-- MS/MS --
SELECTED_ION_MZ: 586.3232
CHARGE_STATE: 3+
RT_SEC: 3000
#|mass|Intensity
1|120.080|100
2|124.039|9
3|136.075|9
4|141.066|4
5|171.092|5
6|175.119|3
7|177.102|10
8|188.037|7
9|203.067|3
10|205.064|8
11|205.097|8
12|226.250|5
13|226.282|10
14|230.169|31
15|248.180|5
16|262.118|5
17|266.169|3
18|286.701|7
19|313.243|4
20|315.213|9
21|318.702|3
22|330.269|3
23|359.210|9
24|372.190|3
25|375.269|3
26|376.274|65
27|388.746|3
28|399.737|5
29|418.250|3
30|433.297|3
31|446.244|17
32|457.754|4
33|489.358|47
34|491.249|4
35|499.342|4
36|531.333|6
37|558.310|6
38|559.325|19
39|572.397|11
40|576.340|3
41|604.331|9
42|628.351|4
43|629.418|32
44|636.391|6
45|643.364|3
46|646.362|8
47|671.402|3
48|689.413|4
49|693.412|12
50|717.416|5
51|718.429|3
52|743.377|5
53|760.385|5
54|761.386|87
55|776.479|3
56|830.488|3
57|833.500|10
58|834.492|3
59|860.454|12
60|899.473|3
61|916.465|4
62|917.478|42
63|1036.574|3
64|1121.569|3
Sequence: (+229.16)-ESISDVGFGM(+15.99)LK(+229.16) [99%]
Mods: a TMT 6/10/11-plex tag on the N-terminus, oxidation on M10 and a TMT 6/10/11-plex tag on K12 | Error: -0.3 ppm | Explained intensity: 77% | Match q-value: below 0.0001 | Protein: Alkyldihydroxyacetonephosphate synthase, peroxisomal (AGPS, O00116) | Residues: 629-640 | Observed mass: 1755.948 Da | Order taken from the database: none
Annotation: 376.274 y1; 489.358 y2; 636.391 y3; 318.702 y3++; 693.412 y4; 359.210 b1; 446.244 b2; 559.325 b3; 646.362 b4; 761.386 b5; 860.454 b6; 917.478 b7; 1121.569 b9; 572.397 y3-CH4SO; 286.701 y3-CH4SO++; 629.418 y4-CH4SO; 628.351 b4-H2O; 743.377 b5-H2O; 899.473 b7-H2O; 418.250 a2; 531.333 a3; 177.102 int. GF-CO; 203.067 int. SD; 205.064 int. GM(+15.99); 205.097 int. GF; 262.118 int. GFG; 120.080 imm. F; 230.169 whole tag

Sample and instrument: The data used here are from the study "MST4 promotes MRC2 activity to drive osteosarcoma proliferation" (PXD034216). Sample source (organism): Homo sapiens. Recorded for this sample: strain: SaOS-2; material: osteosarcoma cells; tmt mix: MST4 overexpression and empty vector control, three replicates each. The proteins had been digested by trypsin. Acquisition: HCD on Orbitrap Fusion.